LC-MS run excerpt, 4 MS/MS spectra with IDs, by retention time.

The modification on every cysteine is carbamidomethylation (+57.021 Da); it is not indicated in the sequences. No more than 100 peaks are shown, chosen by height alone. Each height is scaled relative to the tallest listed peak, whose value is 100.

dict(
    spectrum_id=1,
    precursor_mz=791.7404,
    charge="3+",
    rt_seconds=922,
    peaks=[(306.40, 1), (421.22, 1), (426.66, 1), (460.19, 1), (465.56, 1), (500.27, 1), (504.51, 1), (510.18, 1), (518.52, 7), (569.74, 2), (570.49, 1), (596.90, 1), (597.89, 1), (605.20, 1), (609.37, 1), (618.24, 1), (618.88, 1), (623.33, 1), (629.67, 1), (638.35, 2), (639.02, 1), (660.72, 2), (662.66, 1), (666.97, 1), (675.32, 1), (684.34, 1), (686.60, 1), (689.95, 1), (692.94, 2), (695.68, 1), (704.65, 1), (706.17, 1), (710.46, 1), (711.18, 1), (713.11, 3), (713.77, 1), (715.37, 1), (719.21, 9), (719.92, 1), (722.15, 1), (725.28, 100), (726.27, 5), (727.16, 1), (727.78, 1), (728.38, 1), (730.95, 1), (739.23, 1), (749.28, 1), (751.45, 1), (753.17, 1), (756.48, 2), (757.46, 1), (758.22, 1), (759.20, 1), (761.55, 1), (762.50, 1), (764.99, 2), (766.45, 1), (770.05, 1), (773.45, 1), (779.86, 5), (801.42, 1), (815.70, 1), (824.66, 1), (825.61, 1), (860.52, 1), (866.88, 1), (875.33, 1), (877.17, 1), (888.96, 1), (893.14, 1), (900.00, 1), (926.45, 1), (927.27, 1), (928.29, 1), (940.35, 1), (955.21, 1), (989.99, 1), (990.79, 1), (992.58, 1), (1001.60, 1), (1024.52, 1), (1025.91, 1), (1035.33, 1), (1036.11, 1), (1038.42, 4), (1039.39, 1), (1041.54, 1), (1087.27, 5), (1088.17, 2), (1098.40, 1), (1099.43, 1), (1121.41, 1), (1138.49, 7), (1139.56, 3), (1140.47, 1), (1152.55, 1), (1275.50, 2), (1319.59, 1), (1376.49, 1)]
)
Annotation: 1138.49 (y10); 569.74 (y10²⁺); 1038.42 (y18²⁺); 1087.27 (y19²⁺ +P); 725.28 (y19³⁺); 719.21 (y19-H2O³⁺); 1139.56 (y10 isotope)
Hits:
1. AEPPKTHVTHHPLSDHEATLR (confidence 90%)

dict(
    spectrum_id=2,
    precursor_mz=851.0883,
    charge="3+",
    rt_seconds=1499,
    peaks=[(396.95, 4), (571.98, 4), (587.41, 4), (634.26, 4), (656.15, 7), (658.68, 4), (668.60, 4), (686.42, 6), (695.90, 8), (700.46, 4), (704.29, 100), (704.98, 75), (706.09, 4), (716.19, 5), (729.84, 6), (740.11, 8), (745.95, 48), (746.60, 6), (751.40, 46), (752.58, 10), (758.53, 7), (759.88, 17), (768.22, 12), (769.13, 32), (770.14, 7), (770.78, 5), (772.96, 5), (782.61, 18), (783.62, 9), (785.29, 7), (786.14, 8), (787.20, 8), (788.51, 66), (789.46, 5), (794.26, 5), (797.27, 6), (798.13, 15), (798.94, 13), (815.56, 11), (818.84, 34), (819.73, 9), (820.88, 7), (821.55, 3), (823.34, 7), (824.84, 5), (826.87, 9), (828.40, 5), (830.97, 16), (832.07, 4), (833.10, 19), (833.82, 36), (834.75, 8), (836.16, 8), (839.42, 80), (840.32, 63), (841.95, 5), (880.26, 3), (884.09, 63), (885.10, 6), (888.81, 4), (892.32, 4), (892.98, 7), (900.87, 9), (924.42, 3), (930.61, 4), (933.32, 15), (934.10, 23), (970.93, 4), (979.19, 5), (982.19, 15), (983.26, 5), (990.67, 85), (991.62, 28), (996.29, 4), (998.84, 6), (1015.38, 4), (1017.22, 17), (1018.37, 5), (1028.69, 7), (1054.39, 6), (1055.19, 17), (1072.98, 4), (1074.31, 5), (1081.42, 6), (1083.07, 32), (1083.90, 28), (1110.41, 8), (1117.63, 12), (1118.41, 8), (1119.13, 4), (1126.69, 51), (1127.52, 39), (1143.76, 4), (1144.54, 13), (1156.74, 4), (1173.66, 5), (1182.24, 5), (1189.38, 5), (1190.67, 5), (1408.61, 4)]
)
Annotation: 751.40 (y6); 1173.66 (y9 +RHE); 704.29 (y11²⁺ +PH); 769.13 (y12²⁺ +E); 818.84 (y13²⁺ +V); 884.09 (y14²⁺ +M); 933.32 (y15²⁺ +V); 990.67 (y16²⁺ +N); 1083.07 (y18²⁺ +GK); 1126.69 (y19²⁺ +S); 1190.67 (y20²⁺ +Q); 686.42 (b7); 785.29 (b8 +V); 1015.38 (b10 +MV); 1144.54 (b11 +E); 900.87 (b16²⁺); 1117.63 (y19-H2O²⁺); 768.22 (b14²⁺ or b8-NH3); 752.58 (y6 isotope)
Hits:
1. GNQSGKNVMVEPHRHEGVFICR (confidence 99%)

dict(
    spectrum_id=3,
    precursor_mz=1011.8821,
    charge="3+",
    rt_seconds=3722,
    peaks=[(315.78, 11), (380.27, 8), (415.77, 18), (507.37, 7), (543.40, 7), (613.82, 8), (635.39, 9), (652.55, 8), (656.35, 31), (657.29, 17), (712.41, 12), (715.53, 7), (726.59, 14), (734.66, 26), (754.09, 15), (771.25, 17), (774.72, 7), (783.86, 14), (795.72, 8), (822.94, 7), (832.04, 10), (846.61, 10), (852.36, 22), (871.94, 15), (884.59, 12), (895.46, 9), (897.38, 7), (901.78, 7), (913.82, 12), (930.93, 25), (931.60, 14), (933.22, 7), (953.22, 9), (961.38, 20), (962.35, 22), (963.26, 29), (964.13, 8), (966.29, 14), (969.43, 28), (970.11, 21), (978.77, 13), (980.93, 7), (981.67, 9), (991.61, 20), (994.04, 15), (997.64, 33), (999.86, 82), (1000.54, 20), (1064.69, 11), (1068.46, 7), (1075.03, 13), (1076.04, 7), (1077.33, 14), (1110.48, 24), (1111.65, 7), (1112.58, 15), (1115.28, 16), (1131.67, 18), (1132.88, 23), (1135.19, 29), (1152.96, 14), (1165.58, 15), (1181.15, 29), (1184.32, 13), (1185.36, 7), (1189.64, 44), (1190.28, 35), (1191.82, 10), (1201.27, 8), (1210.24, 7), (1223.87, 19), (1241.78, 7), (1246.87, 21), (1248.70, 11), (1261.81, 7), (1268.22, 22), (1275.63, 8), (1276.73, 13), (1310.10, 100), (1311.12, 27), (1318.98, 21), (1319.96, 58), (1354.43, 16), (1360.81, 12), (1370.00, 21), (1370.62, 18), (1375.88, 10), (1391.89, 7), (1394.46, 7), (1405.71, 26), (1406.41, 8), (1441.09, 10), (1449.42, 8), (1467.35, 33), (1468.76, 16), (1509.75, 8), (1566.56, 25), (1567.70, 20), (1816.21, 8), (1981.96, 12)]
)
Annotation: 543.40 (y5); 656.35 (y6 +L); 771.25 (y7 +D); 884.59 (y8 +L); 1112.58 (y10 +EV); 1275.63 (y11 +Y); 1566.56 (y14 +PGH); 783.86 (y14²⁺); 913.82 (y16²⁺ +FL); 962.35 (y17²⁺ +P); 1318.98 (y23²⁺); 1370.00 (y24²⁺ +T); 1405.71 (y25²⁺ +A); 754.09 (b7); 1110.48 (b10 +KVE); 1354.43 (b12 +PF); 1467.35 (b13 +L); 961.38 (b17²⁺); 1189.64 (b21²⁺); 1310.10 (b23²⁺ +LK); 1394.46 (y12-H2O); 1360.81 (y24-H2O²⁺); 963.26 (b26³⁺ or b9-H2O); 966.29 (y26³⁺ or y9-NH3); 657.29 (y6 isotope); 1111.65 (b10 isotope); 1567.70 (y14 isotope)
Hits:
1. HSATPFLKVEPFLPGHYEVLDLKPNGK (confidence 99%)

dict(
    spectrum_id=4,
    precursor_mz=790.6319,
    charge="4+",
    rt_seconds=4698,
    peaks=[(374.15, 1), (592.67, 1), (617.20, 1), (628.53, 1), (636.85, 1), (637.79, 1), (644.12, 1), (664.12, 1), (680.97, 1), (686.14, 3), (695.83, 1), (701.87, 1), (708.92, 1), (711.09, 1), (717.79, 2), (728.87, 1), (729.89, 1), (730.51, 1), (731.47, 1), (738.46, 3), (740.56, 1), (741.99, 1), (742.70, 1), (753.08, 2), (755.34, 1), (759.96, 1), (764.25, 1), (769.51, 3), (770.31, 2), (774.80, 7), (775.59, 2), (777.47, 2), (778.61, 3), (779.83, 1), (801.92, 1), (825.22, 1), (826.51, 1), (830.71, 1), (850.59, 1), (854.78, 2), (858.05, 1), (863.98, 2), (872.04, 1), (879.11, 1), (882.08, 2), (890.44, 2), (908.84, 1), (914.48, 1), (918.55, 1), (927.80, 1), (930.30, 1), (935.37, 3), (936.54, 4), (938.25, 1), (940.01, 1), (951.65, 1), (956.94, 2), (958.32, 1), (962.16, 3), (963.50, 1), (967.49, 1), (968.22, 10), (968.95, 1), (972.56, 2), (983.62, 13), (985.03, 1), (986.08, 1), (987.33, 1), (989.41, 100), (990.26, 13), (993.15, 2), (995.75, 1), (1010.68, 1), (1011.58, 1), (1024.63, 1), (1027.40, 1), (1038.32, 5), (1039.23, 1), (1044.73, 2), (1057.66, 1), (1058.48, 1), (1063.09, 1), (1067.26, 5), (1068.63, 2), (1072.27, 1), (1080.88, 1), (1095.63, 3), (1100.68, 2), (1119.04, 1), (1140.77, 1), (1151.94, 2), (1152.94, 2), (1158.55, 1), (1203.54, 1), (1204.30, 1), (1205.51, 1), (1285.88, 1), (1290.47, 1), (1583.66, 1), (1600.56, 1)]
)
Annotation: 890.44 (y7); 956.94 (y23³⁺); 989.41 (y24³⁺ +P); 1067.26 (b18²⁺); 738.46 (b7-H2O); 983.62 (y24-NH3³⁺ or y24-H2O³⁺)
Hits:
1. GHPEFSTNRQQDAQEFFLHLINM[+15.9949]VER (confidence 90%)

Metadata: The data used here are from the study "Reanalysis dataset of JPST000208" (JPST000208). Sample organism: Homo sapiens. Experimental condition: material: cultured cells; health: colorectal cancer; mixed cell lines: SW480 (non-metastatic) and SW620 (metastatic). Digest: trypsin. Instrument = LTQ Orbitrap Velos. Low-resolution MS/MS; allow 0.5 m/z on fragment masses.